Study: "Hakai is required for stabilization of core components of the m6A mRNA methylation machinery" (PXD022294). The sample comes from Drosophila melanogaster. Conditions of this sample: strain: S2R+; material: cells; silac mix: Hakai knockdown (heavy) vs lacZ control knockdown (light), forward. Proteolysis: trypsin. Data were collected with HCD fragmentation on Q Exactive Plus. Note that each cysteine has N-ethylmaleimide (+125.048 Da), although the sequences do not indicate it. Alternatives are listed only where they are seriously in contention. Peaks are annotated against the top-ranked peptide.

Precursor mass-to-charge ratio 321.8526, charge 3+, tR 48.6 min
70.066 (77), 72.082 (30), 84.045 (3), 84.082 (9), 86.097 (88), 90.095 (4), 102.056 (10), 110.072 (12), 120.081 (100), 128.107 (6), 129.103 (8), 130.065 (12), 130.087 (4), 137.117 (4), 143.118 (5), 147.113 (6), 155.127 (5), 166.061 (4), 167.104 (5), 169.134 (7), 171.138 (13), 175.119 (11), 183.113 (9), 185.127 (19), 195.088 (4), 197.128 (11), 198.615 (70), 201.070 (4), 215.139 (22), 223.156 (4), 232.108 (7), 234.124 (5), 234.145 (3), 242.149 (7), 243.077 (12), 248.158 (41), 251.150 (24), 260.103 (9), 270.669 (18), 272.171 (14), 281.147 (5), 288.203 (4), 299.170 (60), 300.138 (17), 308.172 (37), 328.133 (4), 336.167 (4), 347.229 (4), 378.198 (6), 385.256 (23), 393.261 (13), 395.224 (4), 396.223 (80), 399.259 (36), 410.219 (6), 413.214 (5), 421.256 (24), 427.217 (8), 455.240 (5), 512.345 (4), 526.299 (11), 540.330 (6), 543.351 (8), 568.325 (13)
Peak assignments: 185.127 -> y1, 242.149 -> y2, 299.170 -> y3, 396.223 -> y4, 198.615 -> y4(2+), 251.150 -> b2, 308.172 -> b3, 421.256 -> b4, 568.325 -> b5, 223.156 -> a2, 393.261 -> a4, 540.330 -> a5, 195.088 -> internal HG, 455.240 -> internal HGIF, 70.066 -> P immonium, 86.097 -> L/I immonium, 110.072 -> H immonium, 120.081 -> F immonium
Candidates:
  LHGIFPGGR(+10) 99%
Precursor error: +3.5 ppm
Backbone bonds with an ion: 7 of 8
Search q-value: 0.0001
Source protein: RE24176p (Dmel\CG2201, Q8IMF4)
Protein positions: 225-233